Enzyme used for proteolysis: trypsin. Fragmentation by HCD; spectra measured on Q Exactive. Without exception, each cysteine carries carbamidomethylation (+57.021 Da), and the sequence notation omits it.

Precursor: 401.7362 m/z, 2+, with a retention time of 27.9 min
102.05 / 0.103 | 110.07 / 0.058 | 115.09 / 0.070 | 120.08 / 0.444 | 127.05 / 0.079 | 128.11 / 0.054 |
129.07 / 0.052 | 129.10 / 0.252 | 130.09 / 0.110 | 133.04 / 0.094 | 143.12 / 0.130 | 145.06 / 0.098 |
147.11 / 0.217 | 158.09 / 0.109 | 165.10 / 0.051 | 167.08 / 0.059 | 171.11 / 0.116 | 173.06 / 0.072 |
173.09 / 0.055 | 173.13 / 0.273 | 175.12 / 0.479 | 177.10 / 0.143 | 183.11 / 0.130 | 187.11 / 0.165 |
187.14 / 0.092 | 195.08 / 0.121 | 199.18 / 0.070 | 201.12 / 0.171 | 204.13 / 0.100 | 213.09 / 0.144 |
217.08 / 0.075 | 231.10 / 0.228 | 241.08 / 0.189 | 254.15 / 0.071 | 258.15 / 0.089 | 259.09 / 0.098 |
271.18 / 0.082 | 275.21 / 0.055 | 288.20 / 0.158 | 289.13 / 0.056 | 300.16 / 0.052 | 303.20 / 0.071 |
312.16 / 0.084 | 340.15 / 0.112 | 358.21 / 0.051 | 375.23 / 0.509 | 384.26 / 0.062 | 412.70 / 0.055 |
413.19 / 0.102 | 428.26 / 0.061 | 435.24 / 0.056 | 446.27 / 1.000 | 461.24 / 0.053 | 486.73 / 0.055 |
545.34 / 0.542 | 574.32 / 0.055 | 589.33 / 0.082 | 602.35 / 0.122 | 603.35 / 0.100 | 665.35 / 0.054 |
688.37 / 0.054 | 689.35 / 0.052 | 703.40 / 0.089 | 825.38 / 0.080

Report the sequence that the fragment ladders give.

The precursor appears at m/z 401.7362 with charge 2+; its neutral mass is 801.458 Da.

Starting from water plus a proton (19.018), the y series reads from the C-terminus:
y1 147.11: +128.09 = K
y2 204.13: +57.02 = G
y3 303.20: +99.07 = V
y? 602.35: +299.15 = a mass that would fit L/I + W
y? 703.40: +101.05 = T
Last y ion to MH+: 99.07 = V

Together the steps give VT{299.15}VGK, with each open stretch written as its mass.

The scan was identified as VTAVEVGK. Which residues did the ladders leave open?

299.15 = AVE (calculated 299.148)
Its calculated mass is 801.460 Da, and the precursor gives 801.458.

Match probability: 0.99
Fragment assignments: y1 = 147.11; y2 = 204.13; y3 = 303.20; y6 = 602.35; y7 = 703.40; b2 = 201.12; y1-H2O = 129.10; y1-NH3 = 130.09; y2-NH3 = 187.11; b2-H2O = 183.11; b3-H2O = 254.15; a2 = 173.13; imm E = 102.05